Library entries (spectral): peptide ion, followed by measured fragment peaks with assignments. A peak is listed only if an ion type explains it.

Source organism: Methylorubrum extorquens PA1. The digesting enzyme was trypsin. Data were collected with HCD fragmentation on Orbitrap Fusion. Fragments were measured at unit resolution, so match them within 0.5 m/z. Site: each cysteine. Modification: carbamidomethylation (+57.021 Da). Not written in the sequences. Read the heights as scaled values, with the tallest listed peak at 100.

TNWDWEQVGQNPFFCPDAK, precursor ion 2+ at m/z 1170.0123
216.18	57	b(2)
218.13	83	y(2)
430.24	100	y(4)
517.39	42	b(4)
590.44	68	y(5)
675.32	30	a(5)
737.40	52	y(6)
969.65	27	y(16)++
981.58	34	y(8)
1095.59	25	y(9)
1280.64	35	y(11)
1281.56	31	y(11) iso1
1358.77	27	b(11)
Est. probability: 0.99

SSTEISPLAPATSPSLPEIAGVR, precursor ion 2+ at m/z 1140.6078
331.06	18	y(3)
405.05	13	b(4)
605.46	15	b(6)
684.41	10	b(7)-H2O
698.02	30	y(14)++
741.47	30	y(7)
838.83	52	y(17)++
882.01	17	y(18)++
886.62	13	b(9)
1038.65	15	y(10)
1039.74	10	y(10) iso1
1125.77	14	y(11)
1226.57	10	y(12)
1297.72	13	y(13)
1394.79	100	y(14)
1465.90	18	y(15)
1676.13	15	y(17)
1763.01	16	y(18)
Est. probability: 0.99